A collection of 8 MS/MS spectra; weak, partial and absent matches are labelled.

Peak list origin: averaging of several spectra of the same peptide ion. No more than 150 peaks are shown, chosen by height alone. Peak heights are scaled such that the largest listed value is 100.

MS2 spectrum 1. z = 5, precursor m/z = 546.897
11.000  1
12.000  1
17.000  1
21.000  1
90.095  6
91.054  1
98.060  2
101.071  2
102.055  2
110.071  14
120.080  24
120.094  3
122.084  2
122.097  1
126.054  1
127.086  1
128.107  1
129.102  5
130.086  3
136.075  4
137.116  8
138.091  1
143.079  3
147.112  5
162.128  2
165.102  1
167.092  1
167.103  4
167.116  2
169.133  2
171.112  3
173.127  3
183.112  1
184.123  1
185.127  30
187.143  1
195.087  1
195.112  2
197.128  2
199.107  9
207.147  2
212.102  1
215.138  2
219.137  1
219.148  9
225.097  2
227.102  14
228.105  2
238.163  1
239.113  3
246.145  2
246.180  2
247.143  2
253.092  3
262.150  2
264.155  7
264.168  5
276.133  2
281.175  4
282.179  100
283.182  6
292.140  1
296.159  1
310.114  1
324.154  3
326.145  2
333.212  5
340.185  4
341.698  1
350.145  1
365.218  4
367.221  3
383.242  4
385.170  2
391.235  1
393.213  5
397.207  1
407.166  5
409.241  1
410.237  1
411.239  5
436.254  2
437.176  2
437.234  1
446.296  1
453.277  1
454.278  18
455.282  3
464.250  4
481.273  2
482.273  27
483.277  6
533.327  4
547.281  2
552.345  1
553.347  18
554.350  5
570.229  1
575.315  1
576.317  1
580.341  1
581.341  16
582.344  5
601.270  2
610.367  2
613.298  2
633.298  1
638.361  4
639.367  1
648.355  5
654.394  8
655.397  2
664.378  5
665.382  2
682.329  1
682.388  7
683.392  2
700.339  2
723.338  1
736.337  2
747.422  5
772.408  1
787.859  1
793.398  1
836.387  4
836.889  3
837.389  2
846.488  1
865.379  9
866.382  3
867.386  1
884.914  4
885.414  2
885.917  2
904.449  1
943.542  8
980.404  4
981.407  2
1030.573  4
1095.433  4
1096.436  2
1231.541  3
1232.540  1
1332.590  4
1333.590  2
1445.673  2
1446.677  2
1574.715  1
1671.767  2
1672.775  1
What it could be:
  K[Label:13C(6)15N(2)]ISNGEGVER[Label:13C(6)15N(4)]VFQTHSPVVDSISVK (confidence 0.90)
Order not fixed by the main ion series: K1-V11, F12-H15
Matched peaks:
* 101.071 = immonium Q
* 102.055 = immonium E
* 110.071 = immonium H
* 120.080 = immonium F
* 129.102 = y1-H2O
* 130.086 = y1-NH3
* 147.112 = y1
* 215.138 = y4-NH3²⁺
* 246.180 = y2
* 333.212 = y3
* 446.296 = y4
* 533.327 = y5
* 575.315 = y11-H2O²⁺
* 648.355 = y6
* 747.422 = y7
* 772.408 = y14²⁺
* 846.488 = y8
* 904.449 = b9-H2O
* 943.542 = y9
* 1030.573 = y10

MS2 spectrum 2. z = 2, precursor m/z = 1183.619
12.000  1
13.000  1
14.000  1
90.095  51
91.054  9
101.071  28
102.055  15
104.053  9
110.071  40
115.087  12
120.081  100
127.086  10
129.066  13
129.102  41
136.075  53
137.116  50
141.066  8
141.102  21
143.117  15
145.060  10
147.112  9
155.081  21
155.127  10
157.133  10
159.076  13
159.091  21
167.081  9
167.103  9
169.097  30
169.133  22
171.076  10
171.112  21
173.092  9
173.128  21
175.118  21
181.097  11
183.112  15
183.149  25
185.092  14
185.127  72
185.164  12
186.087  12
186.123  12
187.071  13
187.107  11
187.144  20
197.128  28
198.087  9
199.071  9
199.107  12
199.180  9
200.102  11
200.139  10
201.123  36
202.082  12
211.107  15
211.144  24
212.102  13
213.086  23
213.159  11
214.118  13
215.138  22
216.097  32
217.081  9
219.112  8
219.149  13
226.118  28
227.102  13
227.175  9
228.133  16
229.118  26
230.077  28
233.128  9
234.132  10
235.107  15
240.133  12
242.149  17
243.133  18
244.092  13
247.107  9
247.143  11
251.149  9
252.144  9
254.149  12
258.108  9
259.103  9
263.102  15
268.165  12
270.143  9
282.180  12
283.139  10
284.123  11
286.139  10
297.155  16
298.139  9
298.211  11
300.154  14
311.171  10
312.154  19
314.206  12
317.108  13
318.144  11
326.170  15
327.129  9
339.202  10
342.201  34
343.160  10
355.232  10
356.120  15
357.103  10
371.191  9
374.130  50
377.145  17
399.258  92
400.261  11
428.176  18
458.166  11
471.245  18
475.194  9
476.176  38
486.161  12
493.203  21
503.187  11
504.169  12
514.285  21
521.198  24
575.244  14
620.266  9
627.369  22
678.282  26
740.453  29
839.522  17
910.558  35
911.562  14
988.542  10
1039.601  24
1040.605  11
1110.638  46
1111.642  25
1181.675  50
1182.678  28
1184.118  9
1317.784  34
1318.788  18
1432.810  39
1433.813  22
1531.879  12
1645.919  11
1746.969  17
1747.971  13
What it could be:
  GSNDFVTNVDK[Label:13C(6)15N(2)]AAEAVIIDTIR[Label:13C(6)15N(4)] (confidence 0.99)
Order not fixed by the main ion series: G1-S2
Matched peaks:
* 102.055 = immonium E
* 120.081 = immonium F
* 145.060 = b2
* 185.127 = y1
* 259.103 = b3
* 298.211 = y2
* 300.154 = EAV internal
* 317.108 = SND internal
* 342.201 = IID internal
* 343.160 = AAEA internal
* 356.120 = b4-H2O
* 357.103 = b4-NH3
* 371.191 = AEAV internal
* 374.130 = b4
* 377.145 = NDF internal
* 399.258 = y3
* 400.261 = y3 M+1
* 493.203 = a5
* 503.187 = b5-H2O
* 504.169 = b5-NH3
* 514.285 = y4
* 521.198 = b5
* 620.266 = b6
* 627.369 = y5
* 740.453 = y6
* 839.522 = y7
* 910.558 = y8
* 911.562 = y8 M+1
* 988.542 = y18-NH3²⁺
* 1039.601 = y9
* 1040.605 = y9 M+1
* 1110.638 = y10
* 1111.642 = y10 M+1
* 1181.675 = y11
* 1182.678 = y11 M+1
* 1317.784 = y12
* 1318.788 = y12 M+1
* 1432.810 = y13
* 1433.813 = y13 M+1
* 1531.879 = y14
* 1645.919 = y15
* 1746.969 = y16
* 1747.971 = y16 M+1

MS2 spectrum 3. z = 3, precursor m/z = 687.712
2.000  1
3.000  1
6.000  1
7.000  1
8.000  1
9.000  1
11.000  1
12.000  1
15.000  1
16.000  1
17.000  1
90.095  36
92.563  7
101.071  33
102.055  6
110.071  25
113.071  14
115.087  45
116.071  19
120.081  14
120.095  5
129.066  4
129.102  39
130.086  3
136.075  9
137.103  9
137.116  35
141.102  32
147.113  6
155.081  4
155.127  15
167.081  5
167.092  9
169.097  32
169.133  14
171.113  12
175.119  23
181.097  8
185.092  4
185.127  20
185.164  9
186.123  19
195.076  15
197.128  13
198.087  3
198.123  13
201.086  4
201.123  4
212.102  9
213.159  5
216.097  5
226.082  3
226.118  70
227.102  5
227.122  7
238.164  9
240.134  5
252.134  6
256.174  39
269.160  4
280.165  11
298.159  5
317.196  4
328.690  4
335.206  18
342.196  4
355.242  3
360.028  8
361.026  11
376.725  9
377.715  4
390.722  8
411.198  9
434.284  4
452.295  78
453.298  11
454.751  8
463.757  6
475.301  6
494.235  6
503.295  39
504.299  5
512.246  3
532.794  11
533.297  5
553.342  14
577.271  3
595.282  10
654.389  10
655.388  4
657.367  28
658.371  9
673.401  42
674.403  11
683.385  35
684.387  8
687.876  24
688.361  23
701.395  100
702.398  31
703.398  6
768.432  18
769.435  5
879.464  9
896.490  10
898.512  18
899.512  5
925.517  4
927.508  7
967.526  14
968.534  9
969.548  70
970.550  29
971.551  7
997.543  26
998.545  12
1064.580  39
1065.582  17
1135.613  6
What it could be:
  APR[Label:13C(6)15N(4)]PAPTPQAPAQNTTPVTK[Label:13C(6)15N(2)] (confidence 0.99)
Order not fixed by the main ion series: A1-P2, P4-A5, P6-T7, P8-Q9
Matched peaks:
* 101.071 = immonium Q
* 137.116 = y1-H2O
* 141.102 = a2
* 155.127 = y1
* 169.097 = b2
* 169.133 = PV-CO internal
* 197.128 = PV internal
* 198.087 = NT-H2O internal
* 198.123 = PQ-CO internal
* 201.123 = VT internal
* 216.097 = NT internal
* 226.118 = PQ internal
* 227.122 = PQ internal M+1
* 238.164 = y2-H2O
* 240.134 = APA internal
* 256.174 = y2
* 317.196 = b3-H2O
* 335.206 = b3
* 342.196 = b7-H2O²⁺
* 355.242 = y3
* 390.722 = b8-H2O²⁺
* 411.198 = PAQN internal
* 434.284 = y4-H2O
* 452.295 = y4
* 453.298 = y4 M+1
* 454.751 = b9-H2O²⁺
* 463.757 = b9²⁺
* 475.301 = a5
* 503.295 = b5
* 504.299 = b5 M+1
* 512.246 = PAQNT internal
* 532.794 = y10²⁺
* 533.297 = y10²⁺ M+1
* 553.342 = y5
* 654.389 = y6
* 655.388 = y6 M+1
* 673.401 = a7
* 674.403 = a7 M+1
* 683.385 = b7-H2O
* 684.387 = b7-H2O M+1
* 701.395 = b7
* 702.398 = b7 M+1
* 703.398 = b7 M+2
* 768.432 = y7
* 769.435 = y7 M+1
* 879.464 = y8-NH3
* 896.490 = y8
* 967.526 = y9
* 968.534 = y9 M+1
* 969.548 = a10
* 970.550 = a10 M+1
* 971.551 = a10 M+2
* 997.543 = b10
* 998.545 = b10 M+1
* 1064.580 = y10
* 1065.582 = y10 M+1
* 1135.613 = y11

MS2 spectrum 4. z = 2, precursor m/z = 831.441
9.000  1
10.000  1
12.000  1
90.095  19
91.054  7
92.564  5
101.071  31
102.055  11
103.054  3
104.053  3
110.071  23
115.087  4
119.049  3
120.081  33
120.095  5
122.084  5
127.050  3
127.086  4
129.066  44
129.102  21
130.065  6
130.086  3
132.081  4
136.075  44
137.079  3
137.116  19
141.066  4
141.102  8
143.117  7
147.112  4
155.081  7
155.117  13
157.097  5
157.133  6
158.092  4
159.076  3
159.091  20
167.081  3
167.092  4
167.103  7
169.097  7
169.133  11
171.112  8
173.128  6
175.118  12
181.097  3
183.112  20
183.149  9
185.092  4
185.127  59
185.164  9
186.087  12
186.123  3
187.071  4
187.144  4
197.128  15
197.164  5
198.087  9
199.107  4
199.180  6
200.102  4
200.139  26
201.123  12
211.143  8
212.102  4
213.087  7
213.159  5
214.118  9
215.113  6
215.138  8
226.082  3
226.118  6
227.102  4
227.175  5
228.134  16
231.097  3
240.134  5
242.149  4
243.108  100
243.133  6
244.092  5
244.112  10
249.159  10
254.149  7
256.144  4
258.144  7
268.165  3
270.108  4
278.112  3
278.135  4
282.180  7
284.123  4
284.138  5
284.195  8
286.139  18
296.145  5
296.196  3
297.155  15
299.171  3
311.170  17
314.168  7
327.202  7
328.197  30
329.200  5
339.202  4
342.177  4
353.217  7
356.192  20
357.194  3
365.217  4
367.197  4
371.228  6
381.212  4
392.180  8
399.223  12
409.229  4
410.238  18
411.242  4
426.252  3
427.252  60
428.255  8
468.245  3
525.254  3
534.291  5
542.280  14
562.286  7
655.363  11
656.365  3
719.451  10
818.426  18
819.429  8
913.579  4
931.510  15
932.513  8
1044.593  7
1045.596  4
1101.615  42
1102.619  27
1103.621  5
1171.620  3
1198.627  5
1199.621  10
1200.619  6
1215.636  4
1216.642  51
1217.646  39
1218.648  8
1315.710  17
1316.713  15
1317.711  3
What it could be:
  GANLVN[Deamidated]GLLYIDLER[Deamidated] (confidence 0.45)
  GAN[Deamidated]LVN[Deamidated]GLLYIDLER (confidence 0.15)
The doubt is over which residue is modified.
Matched peaks (best match):
* 101.071 = a2
* 102.055 = immonium E
* 129.066 = b2
* 136.075 = immonium Y
* 137.079 = immonium Y M+1
* 158.092 = y1-H2O
* 159.076 = y1-NH3
* 215.113 = a3
* 226.082 = b3-NH3
* 243.108 = b3
* 244.112 = b3 M+1
* 328.197 = a4
* 329.200 = a4 M+1
* 356.192 = b4
* 357.194 = b4 M+1

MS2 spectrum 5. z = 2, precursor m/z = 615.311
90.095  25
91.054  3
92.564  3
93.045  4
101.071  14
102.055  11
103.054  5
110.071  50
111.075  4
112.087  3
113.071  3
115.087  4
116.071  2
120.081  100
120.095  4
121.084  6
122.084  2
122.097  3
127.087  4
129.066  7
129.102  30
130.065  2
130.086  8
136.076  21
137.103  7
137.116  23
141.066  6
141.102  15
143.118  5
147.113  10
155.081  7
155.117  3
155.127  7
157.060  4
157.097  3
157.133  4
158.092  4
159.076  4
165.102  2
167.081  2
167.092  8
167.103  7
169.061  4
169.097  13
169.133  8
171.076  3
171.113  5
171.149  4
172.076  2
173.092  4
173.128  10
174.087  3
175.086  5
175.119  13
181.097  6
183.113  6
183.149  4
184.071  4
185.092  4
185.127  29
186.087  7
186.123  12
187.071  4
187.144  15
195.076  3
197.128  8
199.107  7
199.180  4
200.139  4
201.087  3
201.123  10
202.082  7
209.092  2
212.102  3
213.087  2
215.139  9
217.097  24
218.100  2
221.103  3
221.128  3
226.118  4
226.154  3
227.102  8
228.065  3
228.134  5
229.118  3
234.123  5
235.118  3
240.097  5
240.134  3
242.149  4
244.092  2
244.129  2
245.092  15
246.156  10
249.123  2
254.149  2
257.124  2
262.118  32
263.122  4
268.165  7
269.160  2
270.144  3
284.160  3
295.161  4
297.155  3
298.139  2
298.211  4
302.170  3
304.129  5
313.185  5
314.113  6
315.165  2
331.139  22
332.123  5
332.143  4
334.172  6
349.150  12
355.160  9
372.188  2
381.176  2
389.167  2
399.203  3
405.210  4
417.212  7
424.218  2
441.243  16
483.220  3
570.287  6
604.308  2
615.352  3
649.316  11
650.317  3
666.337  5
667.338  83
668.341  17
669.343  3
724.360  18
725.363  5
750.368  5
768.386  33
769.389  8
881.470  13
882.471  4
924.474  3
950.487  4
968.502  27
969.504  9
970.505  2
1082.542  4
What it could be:
  FNSLTPEQQR[Label:13C(6)15N(4)] (confidence 0.99)
Order not fixed by the main ion series: none
Matched peaks:
* 101.071 = immonium Q
* 102.055 = immonium E
* 120.081 = immonium F
* 121.084 = immonium F M+1
* 171.113 = TP-CO internal
* 173.128 = SL-CO internal
* 174.087 = NS-CO internal
* 181.097 = TP-H2O internal
* 183.113 = SL-H2O internal
* 184.071 = NS-H2O internal
* 185.127 = y1
* 187.144 = LT-CO internal
* 197.128 = LT-H2O internal
* 199.107 = TP internal
* 201.123 = SL internal
* 202.082 = NS internal
* 209.092 = PE-H2O internal
* 215.139 = LT internal
* 227.102 = PE internal
* 234.123 = a2
* 245.092 = b2-NH3
* 257.124 = QQ internal
* 262.118 = b2
* 263.122 = b2 M+1
* 284.160 = SLT-H2O internal
* 297.155 = NSL-H2O internal
* 302.170 = SLT internal
* 313.185 = y2
* 315.165 = NSL internal
* 331.139 = b3-H2O
* 332.123 = b3-NH3
* 332.143 = b3-H2O M+1
* 334.172 = y5²⁺
* 349.150 = b3
* 355.160 = PEQ internal
* 424.218 = y3-NH3
* 441.243 = y3
* 483.220 = PEQQ internal
* 570.287 = y4
* 667.338 = y5
* 668.341 = y5 M+1
* 669.343 = y5 M+2
* 750.368 = y6-H2O
* 768.386 = y6
* 769.389 = y6 M+1
* 881.470 = y7
* 882.471 = y7 M+1
* 950.487 = y8-H2O
* 968.502 = y8
* 969.504 = y8 M+1
* 970.505 = y8 M+2
* 1082.542 = y9

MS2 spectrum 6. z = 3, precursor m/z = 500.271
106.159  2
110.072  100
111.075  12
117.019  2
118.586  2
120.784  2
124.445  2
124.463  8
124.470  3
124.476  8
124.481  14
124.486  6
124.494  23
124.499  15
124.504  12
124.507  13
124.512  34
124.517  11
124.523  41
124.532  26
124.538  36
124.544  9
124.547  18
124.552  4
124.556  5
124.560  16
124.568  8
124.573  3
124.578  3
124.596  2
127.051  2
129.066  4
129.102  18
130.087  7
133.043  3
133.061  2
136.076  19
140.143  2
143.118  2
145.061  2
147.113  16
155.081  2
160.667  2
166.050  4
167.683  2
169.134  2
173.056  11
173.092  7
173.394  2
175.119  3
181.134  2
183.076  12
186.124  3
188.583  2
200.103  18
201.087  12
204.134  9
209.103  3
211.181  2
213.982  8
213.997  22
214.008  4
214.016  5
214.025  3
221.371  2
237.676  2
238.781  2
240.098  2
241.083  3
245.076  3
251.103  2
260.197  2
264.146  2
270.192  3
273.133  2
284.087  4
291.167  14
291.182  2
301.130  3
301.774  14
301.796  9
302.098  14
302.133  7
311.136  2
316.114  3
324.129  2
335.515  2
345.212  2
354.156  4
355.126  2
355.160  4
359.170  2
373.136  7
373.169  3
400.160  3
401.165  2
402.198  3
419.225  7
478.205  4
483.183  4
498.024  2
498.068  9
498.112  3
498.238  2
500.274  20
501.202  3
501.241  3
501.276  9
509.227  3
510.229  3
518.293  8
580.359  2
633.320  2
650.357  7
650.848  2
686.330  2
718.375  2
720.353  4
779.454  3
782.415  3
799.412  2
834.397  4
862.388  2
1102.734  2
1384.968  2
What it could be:
  AQLRPVNSDVQSGK (confidence 0.90)
Order not fixed by the main ion series: A1-Q2, L3-V6
Matched peaks:
* 129.102 = y1-H2O
* 130.087 = y1-NH3
* 147.113 = y1
* 183.076 = b2-NH3
* 186.124 = y2-H2O
* 200.103 = b2
* 204.134 = y2
* 291.167 = y3
* 402.198 = y4-NH3
* 419.225 = y4
* 500.274 = precursor³⁺
* 518.293 = y5
* 633.320 = y6
* 650.357 = y12²⁺
* 650.848 = y12²⁺ M+1
* 720.353 = y7
* 779.454 = b7
* 834.397 = y8

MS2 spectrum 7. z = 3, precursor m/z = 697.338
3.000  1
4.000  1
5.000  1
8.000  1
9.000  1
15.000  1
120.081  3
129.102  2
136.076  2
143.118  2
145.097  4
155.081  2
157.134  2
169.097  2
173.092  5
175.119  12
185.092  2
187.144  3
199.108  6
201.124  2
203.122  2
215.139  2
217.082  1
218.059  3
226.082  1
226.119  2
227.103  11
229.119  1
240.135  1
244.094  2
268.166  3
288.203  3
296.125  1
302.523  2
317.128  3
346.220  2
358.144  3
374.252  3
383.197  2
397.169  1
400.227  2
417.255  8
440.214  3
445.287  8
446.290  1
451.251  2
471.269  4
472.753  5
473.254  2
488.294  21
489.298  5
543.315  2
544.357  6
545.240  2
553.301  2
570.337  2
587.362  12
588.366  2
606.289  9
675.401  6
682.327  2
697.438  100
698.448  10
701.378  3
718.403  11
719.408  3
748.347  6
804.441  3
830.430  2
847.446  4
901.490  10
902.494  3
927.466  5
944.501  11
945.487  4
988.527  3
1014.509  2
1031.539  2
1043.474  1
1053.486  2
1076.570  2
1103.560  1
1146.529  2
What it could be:
  ATIDGLENMNSPEMVAAK[Carbamyl]R (confidence 0.99)
Order not fixed by the main ion series: A1-T2, I3-N10
Matched peaks:
* 145.097 = a2
* 155.081 = b2-H2O
* 173.092 = b2
* 175.119 = y1
* 185.092 = SP internal
* 187.144 = TI-CO internal
* 199.108 = PE-CO internal
* 201.124 = ID-CO internal
* 215.139 = TI internal
* 226.082 = EN-H2O internal
* 227.103 = PE internal
* 229.119 = ID internal
* 244.094 = EN internal
* 268.166 = b3-H2O
* 346.220 = y2
* 358.144 = PEM internal
* 383.197 = b4-H2O
* 400.227 = y3-NH3
* 417.255 = y3
* 440.214 = b5-H2O
* 471.269 = y4-NH3
* 472.753 = y8²⁺
* 473.254 = y8²⁺ M+1
* 488.294 = y4
* 489.298 = y4 M+1
* 553.301 = b6-H2O
* 570.337 = y5-NH3
* 587.362 = y5
* 588.366 = y5 M+1
* 701.378 = y6-NH3
* 718.403 = y6
* 719.408 = y6 M+1
* 847.446 = y7
* 927.466 = y8-NH3
* 944.501 = y8
* 1014.509 = y9-NH3
* 1031.539 = y9

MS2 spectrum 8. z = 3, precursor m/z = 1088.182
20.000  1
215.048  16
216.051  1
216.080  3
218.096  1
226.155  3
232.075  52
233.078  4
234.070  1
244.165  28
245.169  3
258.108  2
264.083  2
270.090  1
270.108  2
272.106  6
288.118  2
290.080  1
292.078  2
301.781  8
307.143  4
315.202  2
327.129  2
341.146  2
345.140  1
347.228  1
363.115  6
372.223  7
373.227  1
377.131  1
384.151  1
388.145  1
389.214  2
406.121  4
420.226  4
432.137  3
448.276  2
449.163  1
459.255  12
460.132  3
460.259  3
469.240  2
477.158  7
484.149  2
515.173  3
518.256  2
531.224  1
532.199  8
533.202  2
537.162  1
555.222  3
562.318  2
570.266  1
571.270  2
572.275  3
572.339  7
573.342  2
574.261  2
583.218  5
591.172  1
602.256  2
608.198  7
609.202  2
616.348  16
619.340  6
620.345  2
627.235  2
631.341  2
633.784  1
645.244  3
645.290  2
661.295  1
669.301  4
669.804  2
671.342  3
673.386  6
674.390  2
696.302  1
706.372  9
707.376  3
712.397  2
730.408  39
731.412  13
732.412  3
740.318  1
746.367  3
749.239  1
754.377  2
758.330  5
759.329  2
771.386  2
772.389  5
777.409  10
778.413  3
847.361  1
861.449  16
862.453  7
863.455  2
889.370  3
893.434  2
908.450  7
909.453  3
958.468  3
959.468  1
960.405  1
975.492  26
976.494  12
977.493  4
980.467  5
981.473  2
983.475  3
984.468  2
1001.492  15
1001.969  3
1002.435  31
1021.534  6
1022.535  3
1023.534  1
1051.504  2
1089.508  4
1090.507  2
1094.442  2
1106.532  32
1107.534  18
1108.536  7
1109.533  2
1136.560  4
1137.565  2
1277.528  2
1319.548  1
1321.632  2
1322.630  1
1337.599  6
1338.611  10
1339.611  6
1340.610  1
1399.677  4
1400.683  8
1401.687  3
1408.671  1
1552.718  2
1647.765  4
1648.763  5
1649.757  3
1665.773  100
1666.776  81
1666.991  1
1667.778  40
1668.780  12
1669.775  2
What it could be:
  VVGELRHDLDALH[Phospho]AYRAC[Carbamidomethyl]MNMGTLSGAPK (confidence 0.90)
Order not fixed by the main ion series: V1-R16, P28-K29
Matched peaks:
* 226.155 = y2-H2O
* 244.165 = y2
* 245.169 = y2 M+1
* 315.202 = y3
* 363.115 = AC[Carbamidomethyl]M internal
* 372.223 = y4
* 373.227 = y4 M+1
* 377.131 = MNM internal
* 406.121 = C[Carbamidomethyl]MN internal
* 459.255 = y5
* 460.259 = y5 M+1
* 477.158 = AC[Carbamidomethyl]MN internal
* 537.162 = C[Carbamidomethyl]MNM internal
* 572.339 = y6
* 573.342 = y6 M+1
* 633.784 = y12²⁺
* 669.301 = y13²⁺
* 669.804 = y13²⁺ M+1
* 673.386 = y7
* 674.390 = y7 M+1
* 712.397 = y8-H2O
* 730.408 = y8
* 731.412 = y8 M+1
* 732.412 = y8 M+2
* 861.449 = y9
* 862.453 = y9 M+1
* 863.455 = y9 M+2
* 958.468 = y10-NH3
* 959.468 = y10-NH3 M+1
* 975.492 = y10
* 976.494 = y10 M+1
* 977.493 = y10 M+2
* 1106.532 = y11
* 1107.534 = y11 M+1
* 1108.536 = y11 M+2
* 1109.533 = y11 M+3
* 1337.599 = y13
* 1338.611 = y13 M+1
* 1339.611 = y13 M+2
* 1340.610 = y13 M+3

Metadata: The sample comes from Escherichia coli. Fragmented by HCD.